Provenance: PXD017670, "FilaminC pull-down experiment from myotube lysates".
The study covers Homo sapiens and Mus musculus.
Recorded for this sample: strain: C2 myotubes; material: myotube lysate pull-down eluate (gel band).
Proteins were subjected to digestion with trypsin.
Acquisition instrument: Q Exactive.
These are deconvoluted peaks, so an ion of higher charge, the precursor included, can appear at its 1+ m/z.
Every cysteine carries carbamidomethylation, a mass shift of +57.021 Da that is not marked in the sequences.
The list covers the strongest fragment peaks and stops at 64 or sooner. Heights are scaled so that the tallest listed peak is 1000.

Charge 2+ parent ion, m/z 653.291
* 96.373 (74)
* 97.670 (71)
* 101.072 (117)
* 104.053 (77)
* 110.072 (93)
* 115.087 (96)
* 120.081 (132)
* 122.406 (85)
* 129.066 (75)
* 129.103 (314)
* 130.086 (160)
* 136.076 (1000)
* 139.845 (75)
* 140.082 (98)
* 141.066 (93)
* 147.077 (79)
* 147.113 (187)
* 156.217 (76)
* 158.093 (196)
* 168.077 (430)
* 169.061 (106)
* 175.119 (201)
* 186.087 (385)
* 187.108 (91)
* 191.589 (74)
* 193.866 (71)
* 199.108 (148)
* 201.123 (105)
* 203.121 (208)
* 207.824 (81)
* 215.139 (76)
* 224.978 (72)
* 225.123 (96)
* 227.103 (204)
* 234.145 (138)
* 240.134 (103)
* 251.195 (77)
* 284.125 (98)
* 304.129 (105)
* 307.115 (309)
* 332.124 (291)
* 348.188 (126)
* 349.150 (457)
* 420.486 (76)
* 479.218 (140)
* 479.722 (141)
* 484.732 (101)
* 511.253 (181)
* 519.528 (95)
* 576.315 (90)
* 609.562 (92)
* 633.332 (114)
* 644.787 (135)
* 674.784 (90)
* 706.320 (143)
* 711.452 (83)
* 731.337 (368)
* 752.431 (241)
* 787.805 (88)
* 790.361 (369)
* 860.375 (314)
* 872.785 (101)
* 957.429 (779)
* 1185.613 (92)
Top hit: QGYPEGYYNSK, probability 99%
Modified residues: none
Formula: C59H80N14O20
Intensity explained: 57%
Bonds covered: 8 of 10
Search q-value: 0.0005
Source protein: Protein transport protein Sec16A (Sec16a, E9QAT4)
Taxon: Mus musculus
Neutral mass: 1304.567 Da
Identified fragments:
101.072  a1
129.103  y1-H2O
130.086  y1-NH3
136.076  imm(Y)
147.113  y1
158.093  a2
168.077  b2-H2O
169.061  b2-NH3
186.087  b2
199.108  internal-PE-CO
227.103  internal-PE
234.145  y2
284.125  internal-PEG
332.124  b3-NH3
348.188  y3
349.150  b3
479.218  y8++
479.722  y8++ 13C
511.253  y4
731.337  y6
860.375  y7
957.429  y8